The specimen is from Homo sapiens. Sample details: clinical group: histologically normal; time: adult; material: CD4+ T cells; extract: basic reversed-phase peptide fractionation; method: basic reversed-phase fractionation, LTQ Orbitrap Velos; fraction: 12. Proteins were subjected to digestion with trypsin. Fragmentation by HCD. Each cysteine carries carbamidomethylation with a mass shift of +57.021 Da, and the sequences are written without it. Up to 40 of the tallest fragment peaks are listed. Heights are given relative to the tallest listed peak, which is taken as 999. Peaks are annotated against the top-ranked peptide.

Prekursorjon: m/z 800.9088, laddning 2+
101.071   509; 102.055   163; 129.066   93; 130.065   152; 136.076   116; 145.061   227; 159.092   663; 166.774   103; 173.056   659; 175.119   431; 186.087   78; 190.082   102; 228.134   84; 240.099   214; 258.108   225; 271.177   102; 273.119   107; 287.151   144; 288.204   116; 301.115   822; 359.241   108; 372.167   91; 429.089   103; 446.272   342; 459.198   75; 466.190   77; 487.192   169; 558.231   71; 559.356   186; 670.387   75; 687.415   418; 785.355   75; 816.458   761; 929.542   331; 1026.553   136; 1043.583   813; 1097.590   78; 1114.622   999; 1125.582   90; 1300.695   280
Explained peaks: y1 (175.119), y2 (288.204), y3 (359.241), y4 (446.272), y5 (559.356), y6 (687.415), y7 (816.458), y8 (929.542), y9 (1043.583), y10 (1114.622), y11 (1300.695), b1 (173.056), b2 (301.115), b3 (487.192), b4 (558.231), b6 (785.355), y2-17 (271.177), y6-17 (670.387), y9-17 (1026.553), y10-17 (1097.590), a1 (145.061), a2 (273.119), a3 (459.198), int. AN (186.087), int. NL (228.134), int. EQ-18 (240.099), int. EQ (258.108), int. WAN (372.167), imm Q (101.071), imm E (102.055), imm W (159.092)
Potential peptides:
1. [+43.0058]-EQWANLEQLSAIR: near certain
Precursor mass error: +1.6 ppm | Explained intensity: 91% | Bond coverage: 12 of 12 | From protein: Spectrin beta chain, non-erythrocytic 1 (SPTBN1, Q01082) | Location: 724-736 | Species: Homo sapiens | Measured neutral mass: 1599.803 Da | Residues whose order the peaks leave open: none